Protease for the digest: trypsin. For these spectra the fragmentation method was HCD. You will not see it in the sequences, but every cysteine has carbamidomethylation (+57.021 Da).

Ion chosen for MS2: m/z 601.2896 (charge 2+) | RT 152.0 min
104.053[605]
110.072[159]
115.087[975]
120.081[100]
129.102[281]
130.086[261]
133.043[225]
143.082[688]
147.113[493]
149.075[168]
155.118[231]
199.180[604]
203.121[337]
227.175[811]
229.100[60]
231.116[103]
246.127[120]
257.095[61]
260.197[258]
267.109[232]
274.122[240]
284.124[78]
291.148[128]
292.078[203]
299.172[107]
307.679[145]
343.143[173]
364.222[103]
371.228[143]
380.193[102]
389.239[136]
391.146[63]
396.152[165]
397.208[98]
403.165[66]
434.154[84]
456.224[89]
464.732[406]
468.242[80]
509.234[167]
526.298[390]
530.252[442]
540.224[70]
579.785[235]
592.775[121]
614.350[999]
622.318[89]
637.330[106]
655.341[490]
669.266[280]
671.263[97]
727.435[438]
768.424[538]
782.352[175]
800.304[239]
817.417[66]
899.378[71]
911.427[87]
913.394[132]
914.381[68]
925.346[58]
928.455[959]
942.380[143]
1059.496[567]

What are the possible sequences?
(carb)-VMCIEHEIK (prob. 99%)

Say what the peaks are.
* 147.113 = y1
* 260.197 = y2
* 389.239 = y3
* 526.298 = y4
* 655.341 = y5
* 768.424 = y6
* 928.455 = y7
* 464.732 = y7^2+
* 1059.496 = y8
* 530.252 = y8^2+
* 143.082 = b1
* 274.122 = b2
* 434.154 = b3
* 942.380 = b7
* 129.102 = y1-18
* 130.086 = y1-17
* 371.228 = y3-18
* 637.330 = y5-18
* 911.427 = y7-17
* 115.087 = a1
* 246.127 = a2
* 914.381 = a7
* 592.775 = precursor-17^2+
* 267.109 = internal EH
* 292.078 = internal MC
* 380.193 = internal IEH
* 396.152 = internal EHE
* 403.165 = internal CIE
* 509.234 = internal IEHE
* 540.224 = internal CIEH
* 104.053 = Imm-M
* 110.072 = Imm-H
* 133.043 = Imm-C(cam)

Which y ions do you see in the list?
y1, y2, y3, y4, y5, y6, y7 and y8.

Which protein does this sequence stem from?
Signal transducer and activator of transcription 1-alpha/beta (STAT1, P42224), residues 153 to 161.

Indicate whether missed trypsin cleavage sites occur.
None.

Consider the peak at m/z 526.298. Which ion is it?
The signal at m/z 526.298 corresponds to y4, namely the last 4 residues (HEIK), charge 1+.